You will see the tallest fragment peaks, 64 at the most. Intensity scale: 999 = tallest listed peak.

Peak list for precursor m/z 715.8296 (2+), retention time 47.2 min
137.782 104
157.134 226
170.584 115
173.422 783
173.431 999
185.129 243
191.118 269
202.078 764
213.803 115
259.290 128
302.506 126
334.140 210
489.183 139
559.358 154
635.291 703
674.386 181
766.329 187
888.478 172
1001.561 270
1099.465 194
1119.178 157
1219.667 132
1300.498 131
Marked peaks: y5 635.291, y6 +M 766.329, y9 +ADF 1099.465, b2 +LA 185.129, a2 157.134, int(FAD) 334.140, int(PMME) 489.183
Suggested sequence: LAFADFMPMMEK
Certainty: 90%
Also possible: none
Mods: none
Mass error: +0.2 ppm
Cleavages seen: 4 of 11
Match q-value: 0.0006
Measured neutral mass: 1429.645 Da

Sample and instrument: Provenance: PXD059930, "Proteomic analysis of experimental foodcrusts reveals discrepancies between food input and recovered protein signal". Salmon, beef fat and beetroot were mixed in 20% steps (21 mixtures), cooked repeatedly in ceramic vessels and the charred foodcrust was sampled after the 1st, 5th and 9th cooking and after 52 days of burial. Proteomics tested how well the recovered proteins reflect the food input. This deposit holds a few food reference runs and a foodcrust run. The digestion used trypsin. Run on Orbitrap Fusion, fragmented with HCD.